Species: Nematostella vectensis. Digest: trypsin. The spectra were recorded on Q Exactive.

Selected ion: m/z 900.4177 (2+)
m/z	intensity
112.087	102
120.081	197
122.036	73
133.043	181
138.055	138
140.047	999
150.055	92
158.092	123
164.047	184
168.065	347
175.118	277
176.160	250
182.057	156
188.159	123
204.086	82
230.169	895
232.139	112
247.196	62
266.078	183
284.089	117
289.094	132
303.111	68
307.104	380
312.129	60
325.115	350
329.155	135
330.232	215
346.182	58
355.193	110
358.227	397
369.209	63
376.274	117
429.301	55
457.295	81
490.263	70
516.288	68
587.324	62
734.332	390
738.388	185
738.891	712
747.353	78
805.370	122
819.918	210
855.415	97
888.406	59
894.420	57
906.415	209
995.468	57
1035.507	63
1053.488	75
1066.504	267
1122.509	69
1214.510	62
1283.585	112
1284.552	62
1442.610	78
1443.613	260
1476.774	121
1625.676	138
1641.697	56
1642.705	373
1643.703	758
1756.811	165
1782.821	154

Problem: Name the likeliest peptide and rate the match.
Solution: [TMT6plex]-QC[Carbamidomethyl]TDATFC[Carbamidomethyl]AAVNGR 0.99

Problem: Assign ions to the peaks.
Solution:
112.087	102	immonium R-NH3
120.081	197	immonium F
122.036	73	?
133.043	181	immonium C(cam)
138.055	138	?
140.047	999	?
150.055	92	?
158.092	123	y1-NH3
164.047	184	?
168.065	347	?
175.118	277	y1
176.160	250	?
182.057	156	?
188.159	123	?
204.086	82	?
230.169	895	cleaved tag
232.139	112	y2
247.196	62	?
266.078	183	?
284.089	117	?
289.094	132	?
303.111	68	internal-C[Carbamidomethyl]AA
307.104	380	?
312.129	60	?
325.115	350	?
329.155	135	y3-NH3
330.232	215	a1
346.182	58	y3
355.193	110	?
358.227	397	b1
369.209	63	?
376.274	117	?
429.301	55	?
457.295	81	?
490.263	70	a2
516.288	68	y5
587.324	62	y6
734.332	390	b4
738.388	185	?
738.891	712	?
747.353	78	y7
805.370	122	b5
819.918	210	?
855.415	97	?
888.406	59	b6-H2O
894.420	57	y8
906.415	209	b6
995.468	57	y9
1035.507	63	?
1053.488	75	b7
1066.504	267	y10
1122.509	69	?
1214.510	62	?
1283.585	112	?
1284.552	62	b9
1442.610	78	y13
1443.613	260	?
1476.774	121	?
1625.676	138	?
1641.697	56	?
1642.705	373	?
1643.703	758	?
1756.811	165	?
1782.821	154	?

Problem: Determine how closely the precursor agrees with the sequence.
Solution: The error is -4.7 ppm relative to the theoretical m/z of 900.4219.

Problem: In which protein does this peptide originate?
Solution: Uncharacterized protein (NEMVEDRAFT_v1g233379, A7SMG4), residues 74 to 87.

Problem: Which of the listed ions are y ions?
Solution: y1, y2, y3, y5, y6, y7, y8, y9, y10 and y13.

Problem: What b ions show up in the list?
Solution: b1, b4, b5, b6, b7 and b9.